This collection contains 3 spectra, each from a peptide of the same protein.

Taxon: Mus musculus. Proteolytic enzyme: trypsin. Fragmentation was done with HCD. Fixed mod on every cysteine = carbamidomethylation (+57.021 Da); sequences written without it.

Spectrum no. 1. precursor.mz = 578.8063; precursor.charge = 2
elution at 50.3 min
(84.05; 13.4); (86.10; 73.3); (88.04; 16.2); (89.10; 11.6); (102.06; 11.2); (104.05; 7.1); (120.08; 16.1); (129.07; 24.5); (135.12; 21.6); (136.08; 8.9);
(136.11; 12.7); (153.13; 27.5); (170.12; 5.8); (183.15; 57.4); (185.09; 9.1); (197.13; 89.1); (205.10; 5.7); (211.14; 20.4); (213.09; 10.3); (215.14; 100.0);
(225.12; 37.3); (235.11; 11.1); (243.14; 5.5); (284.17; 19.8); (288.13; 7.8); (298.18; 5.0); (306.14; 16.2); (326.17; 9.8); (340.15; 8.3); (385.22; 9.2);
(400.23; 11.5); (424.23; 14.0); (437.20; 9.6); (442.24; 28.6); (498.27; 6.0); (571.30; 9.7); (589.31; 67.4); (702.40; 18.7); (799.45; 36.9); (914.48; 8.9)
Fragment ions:
* 153.13 = y1+
* 284.17 = y2+
* 385.22 = y3+
* 442.24 = y4+
* 589.31 = y5+
* 702.40 = y6+
* 799.45 = y7+
* 400.23 = y7++
* 914.48 = y8+
* 243.14 = b2+
* 135.12 = y1-H2O+
* 136.11 = y1-NH3+
* 424.23 = y4-H2O+
* 571.30 = y5-H2O+
* 225.12 = b2-H2O+
* 340.15 = b3-H2O+
* 437.20 = b4-H2O+
* 102.06 = a1+
* 215.14 = a2+
* 183.15 = internal PI-CO
* 185.09 = internal DP-CO
* 205.10 = internal FG
* 211.14 = internal PI
* 213.09 = internal DP
* 288.13 = internal FGT-H2O
* 306.14 = internal FGT
* 326.17 = internal IDP
* 84.05 = imm. E-H2O
* 86.10 = imm. L/I
* 88.04 = imm. D
* 104.05 = imm. M
* 120.08 = imm. F
Candidates, best first: {"EIDPIFGTMK[Label:13C(6)]": "99%"}

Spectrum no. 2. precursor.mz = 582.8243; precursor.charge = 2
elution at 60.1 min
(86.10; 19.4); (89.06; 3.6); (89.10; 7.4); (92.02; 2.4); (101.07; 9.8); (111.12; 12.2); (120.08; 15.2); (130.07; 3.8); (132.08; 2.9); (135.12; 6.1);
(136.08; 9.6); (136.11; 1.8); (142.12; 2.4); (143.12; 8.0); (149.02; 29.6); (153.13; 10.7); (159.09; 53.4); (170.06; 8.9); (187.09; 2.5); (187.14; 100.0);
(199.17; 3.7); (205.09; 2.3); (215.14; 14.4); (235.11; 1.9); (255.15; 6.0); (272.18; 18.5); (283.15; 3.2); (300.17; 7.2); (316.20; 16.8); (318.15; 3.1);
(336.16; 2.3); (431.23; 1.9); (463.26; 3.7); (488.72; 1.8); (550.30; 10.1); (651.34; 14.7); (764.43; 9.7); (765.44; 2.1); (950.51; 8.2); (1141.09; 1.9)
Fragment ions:
* 153.13 = y1+
* 316.20 = y2+
* 463.26 = y3+
* 550.30 = y4+
* 651.34 = y5+
* 764.43 = y6+
* 950.51 = y7+
* 215.14 = b2+
* 135.12 = y1-H2O+
* 136.11 = y1-NH3+
* 187.14 = a2+
* 235.11 = internal SF
* 272.18 = internal LW-CO
* 300.17 = internal LW
* 318.15 = internal TSF-H2O
* 336.16 = internal TSF
* 86.10 = imm. L/I
* 120.08 = imm. F
* 136.08 = imm. Y
* 159.09 = imm. W
Candidates, best first: {"TLWITSFYK[Label:13C(6)]": "99%"}

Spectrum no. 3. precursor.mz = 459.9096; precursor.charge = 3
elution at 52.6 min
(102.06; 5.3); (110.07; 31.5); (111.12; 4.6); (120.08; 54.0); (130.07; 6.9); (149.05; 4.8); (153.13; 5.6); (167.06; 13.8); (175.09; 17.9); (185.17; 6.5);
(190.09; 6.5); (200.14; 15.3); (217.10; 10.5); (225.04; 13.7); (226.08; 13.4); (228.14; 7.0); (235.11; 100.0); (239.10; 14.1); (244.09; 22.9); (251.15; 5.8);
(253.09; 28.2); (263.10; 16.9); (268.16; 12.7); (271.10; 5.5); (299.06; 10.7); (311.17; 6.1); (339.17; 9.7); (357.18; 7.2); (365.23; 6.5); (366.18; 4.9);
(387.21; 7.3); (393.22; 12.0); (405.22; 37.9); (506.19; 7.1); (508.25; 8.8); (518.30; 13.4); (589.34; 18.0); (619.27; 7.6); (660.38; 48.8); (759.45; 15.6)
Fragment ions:
* 153.13 = y1+
* 268.16 = y2+
* 405.22 = y3+
* 518.30 = y4+
* 589.34 = y5+
* 660.38 = y6+
* 759.45 = y7+
* 263.10 = b2+
* 506.19 = b4+
* 619.27 = b5+
* 387.21 = y3-H2O+
* 235.11 = a2+
* 200.14 = internal NL-CO
* 226.08 = internal EN-H2O
* 228.14 = internal NL
* 244.09 = internal EN
* 251.15 = internal IH
* 253.09 = internal HD
* 339.17 = internal ENL-H2O
* 357.18 = internal ENL
* 366.18 = internal IHD
* 102.06 = imm. E
* 110.07 = imm. H
* 120.08 = imm. F
Candidates, best first: {"DFENLVAAIHDK[Label:13C(6)]": "99%"}

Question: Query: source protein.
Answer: Amino acid transporter heavy chain SLC3A1 (Slc3a1, Q91WV7).

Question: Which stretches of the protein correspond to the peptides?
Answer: TLWITSFYK (158-166), EIDPIFGTMK (181-190), DFENLVAAIHDK (191-202).

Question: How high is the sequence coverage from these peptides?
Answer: 31 of 685 residues covered (5%).